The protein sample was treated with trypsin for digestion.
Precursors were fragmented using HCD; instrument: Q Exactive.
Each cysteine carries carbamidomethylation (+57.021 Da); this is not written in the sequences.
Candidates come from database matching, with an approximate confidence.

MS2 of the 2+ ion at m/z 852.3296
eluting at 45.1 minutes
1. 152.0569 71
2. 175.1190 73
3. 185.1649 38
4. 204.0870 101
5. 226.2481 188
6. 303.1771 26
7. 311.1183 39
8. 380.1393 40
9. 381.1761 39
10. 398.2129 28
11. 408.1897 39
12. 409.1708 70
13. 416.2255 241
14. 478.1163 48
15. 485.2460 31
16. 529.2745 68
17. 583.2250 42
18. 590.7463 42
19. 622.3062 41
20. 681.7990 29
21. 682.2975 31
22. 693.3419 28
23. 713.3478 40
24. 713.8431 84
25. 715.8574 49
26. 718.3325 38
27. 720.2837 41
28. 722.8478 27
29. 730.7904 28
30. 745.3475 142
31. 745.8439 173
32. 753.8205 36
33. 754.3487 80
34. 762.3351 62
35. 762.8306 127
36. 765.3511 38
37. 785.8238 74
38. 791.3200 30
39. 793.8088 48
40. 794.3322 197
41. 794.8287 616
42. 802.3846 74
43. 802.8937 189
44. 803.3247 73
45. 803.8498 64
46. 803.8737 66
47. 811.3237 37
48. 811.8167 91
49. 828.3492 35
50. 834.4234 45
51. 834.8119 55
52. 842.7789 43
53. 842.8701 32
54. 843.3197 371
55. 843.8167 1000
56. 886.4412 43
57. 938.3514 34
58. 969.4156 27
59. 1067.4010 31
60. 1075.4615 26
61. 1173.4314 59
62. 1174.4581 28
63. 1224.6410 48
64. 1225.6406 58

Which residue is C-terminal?
Arginine, written R.

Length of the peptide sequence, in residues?
14 residues.

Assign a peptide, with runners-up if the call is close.
QDS[Phospho]ILEM[Oxidation]AHS[Phospho]PGSR
Confidence: 98%

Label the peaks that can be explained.
843.8167 (parent-NH3++), 843.3197 (parent-H2O++), 416.2255 (y(4)+), 175.1190 (y(1)+), 590.7463 (y(10)++), 583.2250 (y(5)+), 720.2837 (y(6)+), 622.3062 (y(6)-H3PO4+), 938.3514 (y(8)+), 1067.4010 (y(9)+), 682.2975 (y(12)-H3PO4++ iso1), 485.2460 (y(5)-H3PO4+), 791.3200 (y(7)+), 681.7990 (y(12)-H3PO4++), 398.2129 (y(4)-H2O+), 730.7904 (y(12)++), 693.3419 (y(7)-H3PO4+), 969.4156 (y(9)-H3PO4+)

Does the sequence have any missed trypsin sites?
There are none.